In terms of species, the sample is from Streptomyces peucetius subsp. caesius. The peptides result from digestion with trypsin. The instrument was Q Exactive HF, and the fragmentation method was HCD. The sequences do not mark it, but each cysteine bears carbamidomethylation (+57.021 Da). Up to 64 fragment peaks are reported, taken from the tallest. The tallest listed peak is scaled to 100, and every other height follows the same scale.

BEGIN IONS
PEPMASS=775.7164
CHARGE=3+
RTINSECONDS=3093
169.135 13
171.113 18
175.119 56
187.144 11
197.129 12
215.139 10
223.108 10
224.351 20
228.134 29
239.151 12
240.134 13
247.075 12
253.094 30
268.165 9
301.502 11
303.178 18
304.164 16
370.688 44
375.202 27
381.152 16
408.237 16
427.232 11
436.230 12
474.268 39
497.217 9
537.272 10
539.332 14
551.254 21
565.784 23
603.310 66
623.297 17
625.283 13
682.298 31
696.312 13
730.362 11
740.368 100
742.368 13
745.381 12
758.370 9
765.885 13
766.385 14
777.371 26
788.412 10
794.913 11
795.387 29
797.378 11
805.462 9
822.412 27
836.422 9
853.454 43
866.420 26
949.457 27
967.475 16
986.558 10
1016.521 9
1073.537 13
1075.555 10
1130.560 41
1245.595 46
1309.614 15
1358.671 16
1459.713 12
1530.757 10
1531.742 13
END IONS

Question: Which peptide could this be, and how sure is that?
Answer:
- AVGAHDMIATLDGGYLHEVAER - 0.99

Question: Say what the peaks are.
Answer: {"b2+": 171.113, "y1+": 175.119, "internal TL-CO": 187.144, "internal TL-H2O": 197.129, "internal TL": 215.139, "b3+": 228.134, "internal DM": 247.075, "internal HD": 253.094, "y2+": 304.164, "y6++": 370.688, "y3+": 375.202, "internal GAHD": 381.152, "a5+": 408.237, "y7++": 427.232, "b5+": 436.230, "y4+": 474.268, "internal HDMI": 497.217, "y9++": 537.272, "b6+": 551.254, "y10++": 565.784, "y5+": 603.310, "y11++": 623.297, "b7+": 682.298, "y13++": 730.362, "y6+": 740.368, "y14++": 765.885, "y14++ M+1": 766.385, "b8-H2O+": 777.371, "b8+": 795.387, "y7-NH3+": 836.422, "y7+": 853.454, "b9+": 866.420, "b10-H2O+": 949.457, "b10+": 967.475, "y8+": 1016.521, "y9+": 1073.537, "y10+": 1130.560, "y11+": 1245.595, "b14+": 1309.614, "y12+": 1358.671, "y13+": 1459.713, "y14+": 1530.757}